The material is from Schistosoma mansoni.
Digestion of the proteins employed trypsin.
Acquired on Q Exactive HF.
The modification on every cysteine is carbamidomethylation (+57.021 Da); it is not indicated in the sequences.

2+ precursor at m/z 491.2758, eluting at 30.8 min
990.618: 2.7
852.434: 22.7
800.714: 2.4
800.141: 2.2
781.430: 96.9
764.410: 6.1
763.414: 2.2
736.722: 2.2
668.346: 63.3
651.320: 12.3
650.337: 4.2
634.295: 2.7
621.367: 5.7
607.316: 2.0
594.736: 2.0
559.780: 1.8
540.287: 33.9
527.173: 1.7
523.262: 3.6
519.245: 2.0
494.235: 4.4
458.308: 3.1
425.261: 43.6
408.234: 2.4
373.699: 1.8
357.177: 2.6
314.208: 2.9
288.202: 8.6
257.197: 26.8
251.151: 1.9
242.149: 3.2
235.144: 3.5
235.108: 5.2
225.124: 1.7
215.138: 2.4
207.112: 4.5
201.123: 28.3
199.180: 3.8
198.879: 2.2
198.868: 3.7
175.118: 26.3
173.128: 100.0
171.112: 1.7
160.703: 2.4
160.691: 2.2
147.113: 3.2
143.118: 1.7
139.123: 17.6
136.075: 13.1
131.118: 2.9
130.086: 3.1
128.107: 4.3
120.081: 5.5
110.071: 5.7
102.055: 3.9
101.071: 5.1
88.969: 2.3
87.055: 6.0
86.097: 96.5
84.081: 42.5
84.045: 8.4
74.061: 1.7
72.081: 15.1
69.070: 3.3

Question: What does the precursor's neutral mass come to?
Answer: From (m/z − 1.00728) × 2 we get 980.537 Da.

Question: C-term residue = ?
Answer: Arginine (R).

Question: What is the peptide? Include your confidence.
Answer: SIIQDHIR
Estimated probability: 99%

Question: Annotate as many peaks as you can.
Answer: 175.118 [y1], 288.202 [y2], 425.261 [y3], 540.287 [y4], 668.346 [y5], 781.430 [y6], 201.123 [b2], 314.208 [b3], 408.234 [y3-NH3], 523.262 [y4-NH3], 650.337 [y5-H2O], 651.320 [y5-NH3], 763.414 [y6-H2O], 173.128 [a2], 242.149 [internal IQ], 251.151 [internal HI], 357.177 [internal IQD], 494.235 [internal IQDH], 84.045 [immonium Q-NH3], 86.097 [immonium L/I], 101.071 [immonium Q], 110.071 [immonium H]